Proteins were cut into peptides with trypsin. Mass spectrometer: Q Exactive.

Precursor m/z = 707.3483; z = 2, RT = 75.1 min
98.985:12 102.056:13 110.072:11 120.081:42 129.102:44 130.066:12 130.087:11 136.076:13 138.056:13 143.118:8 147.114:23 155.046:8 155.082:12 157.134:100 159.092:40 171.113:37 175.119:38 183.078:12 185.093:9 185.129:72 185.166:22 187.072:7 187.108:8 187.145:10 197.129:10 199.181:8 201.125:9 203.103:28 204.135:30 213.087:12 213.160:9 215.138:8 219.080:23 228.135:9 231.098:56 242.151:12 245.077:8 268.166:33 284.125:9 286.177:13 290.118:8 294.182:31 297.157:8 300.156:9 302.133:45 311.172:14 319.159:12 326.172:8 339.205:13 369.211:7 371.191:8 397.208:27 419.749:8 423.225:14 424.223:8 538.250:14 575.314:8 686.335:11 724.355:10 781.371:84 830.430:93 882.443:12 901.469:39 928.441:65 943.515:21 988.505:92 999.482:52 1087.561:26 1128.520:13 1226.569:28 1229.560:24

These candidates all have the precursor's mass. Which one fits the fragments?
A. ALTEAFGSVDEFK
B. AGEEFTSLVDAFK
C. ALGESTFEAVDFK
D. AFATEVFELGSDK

A, that is, ALTEAFGSVDEFK.

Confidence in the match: near certain, 99%
Fragment matches: 157.13 a2, 781.37 y7, 185.13 b2, 928.44 y8, 999.48 y9, 302.13 internal TEA, 129.10 y1-H2O, 120.08 imm F, 268.17 b3-H2O, 294.18 y2, 397.21 b4-H2O, 1229.56 y11, 147.11 y1, 423.23 y3, 538.25 y4, 286.18 b3, 102.06 imm E, 1128.52 y10, 130.09 y1-NH3, 724.36 y6, 284.13 internal TEA-H2O